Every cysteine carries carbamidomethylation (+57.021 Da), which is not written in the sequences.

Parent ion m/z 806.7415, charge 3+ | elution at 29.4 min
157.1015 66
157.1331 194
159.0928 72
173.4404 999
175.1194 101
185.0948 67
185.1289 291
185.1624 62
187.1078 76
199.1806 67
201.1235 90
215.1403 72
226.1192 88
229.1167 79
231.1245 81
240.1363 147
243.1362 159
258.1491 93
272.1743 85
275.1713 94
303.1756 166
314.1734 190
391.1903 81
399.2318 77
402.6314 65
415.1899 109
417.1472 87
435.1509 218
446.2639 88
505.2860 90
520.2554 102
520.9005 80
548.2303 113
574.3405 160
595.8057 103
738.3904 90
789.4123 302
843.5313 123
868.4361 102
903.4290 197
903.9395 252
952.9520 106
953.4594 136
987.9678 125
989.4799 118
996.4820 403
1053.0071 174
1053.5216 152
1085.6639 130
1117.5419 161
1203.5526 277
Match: ALEISVANMKEEWNREETLR
Reliability: strong, 90%
Mods: none
Molecular formula: C103H168N30O35S
Bond coverage: 6 of 19
Precursor neutral mass: 2417.203 Da
Peak assignments:
157.1015 66 ?
157.1331 194 a2
159.0928 72 imm. W
173.4404 999 ?
175.1194 101 y1
185.0948 67 ?
185.1289 291 b2
185.1624 62 ?
187.1078 76 ?
199.1806 67 ?
201.1235 90 ?
215.1403 72 ?
226.1192 88 ?
229.1167 79 ?
231.1245 81 ?
240.1363 147 ?
243.1362 159 ?
258.1491 93 ?
272.1743 85 ?
275.1713 94 ?
303.1756 166 ?
314.1734 190 b3
391.1903 81 ?
399.2318 77 ?
402.6314 65 ?
415.1899 109 int(REE)
417.1472 87 ?
435.1509 218 ?
446.2639 88 ?
505.2860 90 ?
520.2554 102 ?
520.9005 80 ?
548.2303 113 ?
574.3405 160 ?
595.8057 103 ?
738.3904 90 ?
789.4123 302 ?
843.5313 123 ?
868.4361 102 ?
903.4290 197 y14^2+
903.9395 252 ?
952.9520 106 y15^2+
953.4594 136 y15^2+ iso1
987.9678 125 y16-NH3^2+
989.4799 118 ?
996.4820 403 y16^2+
1053.0071 174 y17^2+
1053.5216 152 ?
1085.6639 130 ?
1117.5419 161 y18^2+
1203.5526 277 ?

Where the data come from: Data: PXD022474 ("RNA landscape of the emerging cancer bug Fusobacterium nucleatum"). Sample source (organism): Fusobacterium nucleatum subsp. nucleatum ATCC 23726. The study maps the RNA landscape of Fusobacterium nucleatum and tests the regulatory sRNA FoxI by proteomics. Total protein or outer membrane fractions were analysed from bacteria carrying an empty vector, a FoxI overexpression plasmid, or a plasmid expressing the mutant FoxI-3C, with a gel region of interest analysed. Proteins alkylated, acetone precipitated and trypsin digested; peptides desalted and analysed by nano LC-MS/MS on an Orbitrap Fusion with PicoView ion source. Sample details: strain: ATCC 23726. Proteolytic enzyme: trypsin. The mass spectrometer used was Orbitrap Fusion, with HCD as the fragmentation method.